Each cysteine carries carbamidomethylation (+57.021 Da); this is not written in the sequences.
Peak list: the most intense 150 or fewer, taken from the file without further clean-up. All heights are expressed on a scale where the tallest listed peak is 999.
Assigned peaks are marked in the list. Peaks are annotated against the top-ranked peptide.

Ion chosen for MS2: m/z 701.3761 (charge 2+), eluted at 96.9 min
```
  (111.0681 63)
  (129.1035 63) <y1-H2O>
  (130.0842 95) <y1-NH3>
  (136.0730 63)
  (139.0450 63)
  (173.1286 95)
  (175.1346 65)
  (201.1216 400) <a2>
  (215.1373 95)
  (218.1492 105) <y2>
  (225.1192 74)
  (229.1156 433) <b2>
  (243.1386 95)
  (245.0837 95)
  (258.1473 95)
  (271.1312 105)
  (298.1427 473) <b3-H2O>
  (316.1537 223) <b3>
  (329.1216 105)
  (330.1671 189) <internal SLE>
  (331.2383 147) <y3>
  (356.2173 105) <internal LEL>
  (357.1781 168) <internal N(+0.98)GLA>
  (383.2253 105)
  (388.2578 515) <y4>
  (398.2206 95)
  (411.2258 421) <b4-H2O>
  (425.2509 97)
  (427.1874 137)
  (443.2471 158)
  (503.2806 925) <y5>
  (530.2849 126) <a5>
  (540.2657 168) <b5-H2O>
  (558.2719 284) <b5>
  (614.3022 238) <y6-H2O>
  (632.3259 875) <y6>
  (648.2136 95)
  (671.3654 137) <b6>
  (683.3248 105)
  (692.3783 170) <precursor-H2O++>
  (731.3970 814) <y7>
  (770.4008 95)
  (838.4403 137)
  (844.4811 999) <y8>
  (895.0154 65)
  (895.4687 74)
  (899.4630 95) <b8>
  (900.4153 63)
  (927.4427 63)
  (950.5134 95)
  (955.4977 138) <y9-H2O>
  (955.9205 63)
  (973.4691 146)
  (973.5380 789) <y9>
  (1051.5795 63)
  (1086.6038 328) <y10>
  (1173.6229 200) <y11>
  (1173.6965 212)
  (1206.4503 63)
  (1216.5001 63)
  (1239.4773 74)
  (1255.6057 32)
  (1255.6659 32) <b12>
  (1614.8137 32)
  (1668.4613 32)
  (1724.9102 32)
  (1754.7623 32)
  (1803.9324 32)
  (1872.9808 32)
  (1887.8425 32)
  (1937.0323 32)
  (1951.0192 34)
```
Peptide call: DLSLELVEN(+0.98)GLAK [almost certain]
Elemental formula: C61H104N14O23
Calculated monoisotopic mass: 1400.7399 Da
Bonds covered: 11 of 12
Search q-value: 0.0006
Neutral mass: 1400.738 Da
Order not fixed by the main ion series: D1-L2

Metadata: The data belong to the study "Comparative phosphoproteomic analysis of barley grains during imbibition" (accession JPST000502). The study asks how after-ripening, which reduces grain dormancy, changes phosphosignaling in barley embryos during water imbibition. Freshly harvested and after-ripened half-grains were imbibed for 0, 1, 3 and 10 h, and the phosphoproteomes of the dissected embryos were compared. The sample: organism: Hordeum vulgare; strain: Golden Promise; material: embryo; extract: phosphopeptide enrichment (HAMMOC, titania). Proteins were subjected to digestion with trypsin. MS/MS acquired on TripleTOF 5600.